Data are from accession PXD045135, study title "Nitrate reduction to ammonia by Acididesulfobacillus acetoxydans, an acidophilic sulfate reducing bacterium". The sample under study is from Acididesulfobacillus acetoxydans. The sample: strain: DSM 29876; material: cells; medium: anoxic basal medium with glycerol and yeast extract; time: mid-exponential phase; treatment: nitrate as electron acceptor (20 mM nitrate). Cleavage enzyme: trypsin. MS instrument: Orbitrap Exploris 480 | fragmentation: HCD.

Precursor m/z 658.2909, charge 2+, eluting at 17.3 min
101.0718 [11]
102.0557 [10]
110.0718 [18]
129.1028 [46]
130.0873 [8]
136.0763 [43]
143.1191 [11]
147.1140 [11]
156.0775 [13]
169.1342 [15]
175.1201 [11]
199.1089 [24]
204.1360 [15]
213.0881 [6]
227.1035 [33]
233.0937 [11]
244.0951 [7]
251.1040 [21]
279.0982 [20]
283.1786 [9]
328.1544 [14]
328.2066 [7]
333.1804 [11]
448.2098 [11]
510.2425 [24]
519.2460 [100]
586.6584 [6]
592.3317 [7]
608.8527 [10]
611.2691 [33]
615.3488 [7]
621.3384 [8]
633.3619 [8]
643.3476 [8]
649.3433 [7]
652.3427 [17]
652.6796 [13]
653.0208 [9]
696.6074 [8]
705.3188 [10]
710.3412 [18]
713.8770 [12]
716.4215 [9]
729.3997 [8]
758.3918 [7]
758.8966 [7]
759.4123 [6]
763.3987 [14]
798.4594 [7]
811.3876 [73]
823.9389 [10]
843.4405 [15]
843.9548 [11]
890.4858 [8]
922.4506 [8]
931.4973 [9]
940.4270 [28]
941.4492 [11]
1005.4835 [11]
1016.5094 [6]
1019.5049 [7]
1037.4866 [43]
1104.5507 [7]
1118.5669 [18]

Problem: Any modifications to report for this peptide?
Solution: No, there is none to report.

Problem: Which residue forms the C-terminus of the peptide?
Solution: K, that is, lysine.

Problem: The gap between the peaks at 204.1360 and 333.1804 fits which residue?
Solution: It works out to 129.0444, which fits glutamate (E) (residue mass 129.0426).

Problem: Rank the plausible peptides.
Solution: YDPETVYDEGK (very high, 99%)

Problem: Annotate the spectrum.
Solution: 102.06 -> Imm-E; 129.10 -> y1-H2O; 130.09 -> y1-NH3; 136.08 -> Imm-Y; 147.11 -> y1; 199.11 -> internal PE-CO; 204.14 -> y2; 213.09 -> internal DP; 227.10 -> internal PE; 251.10 -> a2; 279.10 -> b2; 328.15 -> internal PET; 333.18 -> y3; 448.21 -> y4; 510.24 -> y9-H2O(2+); 519.25 -> y9(2+); 611.27 -> y5; 705.32 -> b6; 710.34 -> y6; 811.39 -> y7; 940.43 -> y8; 1037.49 -> y9